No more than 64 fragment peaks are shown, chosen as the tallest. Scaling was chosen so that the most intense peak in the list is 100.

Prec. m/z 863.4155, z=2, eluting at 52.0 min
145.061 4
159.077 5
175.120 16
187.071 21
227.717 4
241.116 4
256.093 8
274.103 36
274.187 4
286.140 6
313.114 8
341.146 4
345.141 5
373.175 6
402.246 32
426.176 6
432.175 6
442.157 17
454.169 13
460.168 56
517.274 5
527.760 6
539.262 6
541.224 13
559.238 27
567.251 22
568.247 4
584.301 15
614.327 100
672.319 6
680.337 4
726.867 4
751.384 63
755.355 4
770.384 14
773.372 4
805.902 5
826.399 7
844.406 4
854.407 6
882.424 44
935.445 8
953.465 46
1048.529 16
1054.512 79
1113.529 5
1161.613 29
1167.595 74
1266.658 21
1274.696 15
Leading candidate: DASGEVLTAMHPDQVR
Probability correct: 0.99
Modifications: none | Chemical formula: C71H116N22O26S | Error: +0.7 ppm | Bond coverage: 14 of 15 | Stretches of unproven order: G4-E5
Marked peaks:
175.120 → y1 +R
274.187 → y2 +V
402.246 → y3 +Q
517.274 → y4 +D
614.327 → y5 +P
751.384 → y6 +H
882.424 → y7 +M
953.465 → y8 +A
1054.512 → y9 +T
527.760 → y9^2+
1167.595 → y10 +L
584.301 → y10^2+
1266.658 → y11 +V
726.867 → y13^2+ +GE
770.384 → y14^2+ +S
805.902 → y15^2+ +A
187.071 → b2 +DA
274.103 → b3 +S
460.168 → b5 +GE
559.238 → b6 +V
672.319 → b7 +L
773.372 → b8 +T
844.406 → b9 +A
935.445 → y8-H2O
256.093 → b3-H2O
313.114 → b4-H2O
442.157 → b5-H2O
541.224 → b6-H2O
755.355 → b8-H2O
826.399 → b9-H2O
159.077 → a2
432.175 → a5
854.407 → p-H2O^2+
145.061 → internal SG
286.140 → internal GEV
341.146 → internal PDQ
345.141 → internal ASGE
373.175 → internal SGEV

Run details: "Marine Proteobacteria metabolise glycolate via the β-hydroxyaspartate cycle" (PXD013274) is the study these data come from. Taxon: Paracoccus denitrificans PD1222. Experimental condition: strain: PD1222; material: cells; time: mid-exponential phase; extract: SDS lysate, tryptic peptides (SP3). The digesting enzyme was trypsin. MS used: Q Exactive.